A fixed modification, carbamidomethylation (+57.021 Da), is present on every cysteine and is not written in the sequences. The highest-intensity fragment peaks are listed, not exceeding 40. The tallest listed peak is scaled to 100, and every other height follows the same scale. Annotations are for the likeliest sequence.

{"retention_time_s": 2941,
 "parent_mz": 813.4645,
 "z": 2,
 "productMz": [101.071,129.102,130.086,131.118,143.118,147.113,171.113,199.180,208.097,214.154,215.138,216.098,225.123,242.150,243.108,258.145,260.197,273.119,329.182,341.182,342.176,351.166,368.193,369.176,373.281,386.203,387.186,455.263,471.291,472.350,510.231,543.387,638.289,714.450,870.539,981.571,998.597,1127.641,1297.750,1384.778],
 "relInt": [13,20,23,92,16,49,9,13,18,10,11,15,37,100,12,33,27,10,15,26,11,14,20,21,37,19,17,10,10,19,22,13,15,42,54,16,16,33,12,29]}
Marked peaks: 101.071 -> Imm-Q, 129.102 -> y1-H2O, 130.086 -> y1-NH3, 143.118 -> int. GI-CO, 147.113 -> y1, 171.113 -> int. GI, 214.154 -> a2, 216.098 -> int. QS, 225.123 -> b2-NH3, 242.150 -> b2, 243.108 -> int. GNA, 258.145 -> int. SGI, 260.197 -> y2, 273.119 -> int. QSG, 329.182 -> b3, 342.176 -> int. QGVG, 368.193 -> b4-H2O, 369.176 -> b4-NH3, 373.281 -> y3, 386.203 -> b4, 387.186 -> int. SGIE, 472.350 -> y4, 543.387 -> y5, 714.450 -> y7, 870.539 -> y9, 981.571 -> y10-NH3, 998.597 -> y10, 1127.641 -> y11, 1297.750 -> y13, 1384.778 -> y14
Likeliest peptide: LQSGIEQGVGNAVLIK
Match confidence: very high
Other contenders: none close
Modified residues: none
Calculated mass: 1624.9148 Da
Share of listed intensity explained: 76%
Bond coverage: 12 of 15
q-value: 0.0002

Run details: Sample: Synechococcus elongatus PCC 7942 = FACHB-805. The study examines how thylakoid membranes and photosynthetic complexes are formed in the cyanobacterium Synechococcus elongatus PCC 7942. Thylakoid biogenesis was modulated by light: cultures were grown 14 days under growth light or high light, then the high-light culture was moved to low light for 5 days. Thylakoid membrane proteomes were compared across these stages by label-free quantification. Conditions of this sample: strain: PCC 7942; material: isolated thylakoid membranes; genotype: wild type; medium: BG11; treatment: growth light (40 µmol photons m-2 s-1); time: 14 days. The proteins underwent trypsin digestion. Mass spectrometer used: Q Exactive.